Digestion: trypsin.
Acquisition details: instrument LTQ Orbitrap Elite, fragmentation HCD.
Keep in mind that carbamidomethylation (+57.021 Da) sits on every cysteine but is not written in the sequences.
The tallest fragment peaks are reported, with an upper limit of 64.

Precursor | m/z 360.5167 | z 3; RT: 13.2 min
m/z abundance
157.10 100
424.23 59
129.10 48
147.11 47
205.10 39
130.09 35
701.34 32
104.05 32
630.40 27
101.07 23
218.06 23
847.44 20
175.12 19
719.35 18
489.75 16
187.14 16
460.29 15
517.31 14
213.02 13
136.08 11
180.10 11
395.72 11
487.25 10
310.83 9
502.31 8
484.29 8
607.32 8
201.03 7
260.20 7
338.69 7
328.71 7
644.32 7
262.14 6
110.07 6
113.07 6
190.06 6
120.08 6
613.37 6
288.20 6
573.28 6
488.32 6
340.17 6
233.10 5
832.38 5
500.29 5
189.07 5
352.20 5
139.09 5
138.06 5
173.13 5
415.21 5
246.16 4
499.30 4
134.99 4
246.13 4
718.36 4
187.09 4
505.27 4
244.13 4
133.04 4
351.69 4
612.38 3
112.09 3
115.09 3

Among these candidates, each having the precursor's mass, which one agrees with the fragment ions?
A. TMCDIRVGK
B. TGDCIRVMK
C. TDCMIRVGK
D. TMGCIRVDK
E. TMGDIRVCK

D

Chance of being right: 99%
Explained peaks:
* 104.05 = imm M
* 112.09 = imm R-NH3
* 129.10 = y1-H2O
* 130.09 = y1-NH3
* 133.04 = imm C(cam)
* 147.11 = y1
* 205.10 = a2
* 233.10 = b2
* 244.13 = y2-H2O
* 262.14 = y2
* 395.72 = y6²⁺
* 424.23 = y7²⁺
* 484.29 = int IRVD
* 487.25 = int GCIR
* 489.75 = y8²⁺
* 499.30 = y4-H2O
* 500.29 = y4-NH3
* 517.31 = y4
* 612.38 = y5-H2O
* 613.37 = y5-NH3
* 630.40 = y5
* 847.44 = y7